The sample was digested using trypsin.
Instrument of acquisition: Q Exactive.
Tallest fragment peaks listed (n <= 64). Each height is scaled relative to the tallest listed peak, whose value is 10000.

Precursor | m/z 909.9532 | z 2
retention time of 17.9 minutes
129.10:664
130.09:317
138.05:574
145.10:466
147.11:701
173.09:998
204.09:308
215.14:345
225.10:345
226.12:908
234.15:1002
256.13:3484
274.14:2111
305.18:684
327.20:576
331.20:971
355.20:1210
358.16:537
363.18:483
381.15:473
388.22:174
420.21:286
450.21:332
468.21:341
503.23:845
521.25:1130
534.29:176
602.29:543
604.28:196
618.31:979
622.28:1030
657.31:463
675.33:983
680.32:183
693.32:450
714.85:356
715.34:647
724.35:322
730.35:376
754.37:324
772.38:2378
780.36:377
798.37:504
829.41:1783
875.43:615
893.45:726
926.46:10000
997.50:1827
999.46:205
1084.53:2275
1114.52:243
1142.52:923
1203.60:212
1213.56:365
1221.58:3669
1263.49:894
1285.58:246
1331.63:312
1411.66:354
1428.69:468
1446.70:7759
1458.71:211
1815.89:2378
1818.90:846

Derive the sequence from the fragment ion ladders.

Precursor m/z = 909.9532, charge = 2+, neutral mass = 1817.892 Da.

y-ion series, C-terminus onward, starting at 19.018 (water plus a proton):
y1 147.11: +128.09 = K
y2 234.15: +87.04 = S
y3 305.18: +71.03 = A
y4 420.21: +115.03 = D
y6 618.31: +198.10 = a gap that may be P + T (this step gives no order)
y7 675.33: +57.02 = G
y8 772.38: +97.05 = P
y9 829.41: +57.03 = G
y10 926.46: +97.05 = P
y11 997.50: +71.04 = A
y12 1084.53: +87.03 = S
y13 1221.58: +137.05 = H
y15 1446.70: +225.12 = a gap that may be P + Q (this step gives no order)
Intact peptide (MH+) less the final y ion: 372.20 = a gap that this step does not resolve

Stepping through the b ions from the N-terminus, beginning from a proton (1.007):
b2 173.09: +172.08 = a gap that may be A + T (this step gives no order)
b3 274.14: +101.05 = T
b 893.45: +619.31 = a gap that this step does not resolve

Across the two ladders, b 274.14 to the complement of y 1446.70: 99.07 = V

From these steps alone: [172.08]TV[225.12]HSAPGPG[198.10]DASK.

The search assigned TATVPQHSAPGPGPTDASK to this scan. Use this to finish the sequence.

172.08 Da is TA, whose residues add up to 172.085.
225.12 Da is PQ, whose residues add up to 225.111.
198.10 Da is PT, whose residues add up to 198.100.
Peptide mass: 1817.891 Da (calculated).

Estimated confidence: confident, 99%
Matched peaks:
  147.11 y1
  234.15 y2
  305.18 y3
  420.21 y4
  618.31 y6
  675.33 y7
  772.38 y8
  829.41 y9
  926.46 y10
  997.50 y11
  1084.53 y12
  1221.58 y13
  1446.70 y15
  173.09 b2
  274.14 b3
  893.45 b9
  129.10 y1-H2O
  130.09 y1-NH3
  754.37 y8-H2O
  602.29 y13-H2O++
  1331.63 y14-H2O
  1428.69 y15-H2O
  714.85 y15-H2O++
  715.34 y15-NH3++
  256.13 b3-H2O
  355.20 b4-H2O
  875.43 b9-H2O
  145.10 a2
  1818.90 parent
  225.10 internal-HS
  226.12 internal-PQ
  363.18 internal-PQH
  450.21 internal-PQHS
  468.21 internal-PGPTD
  521.25 internal-PQHSA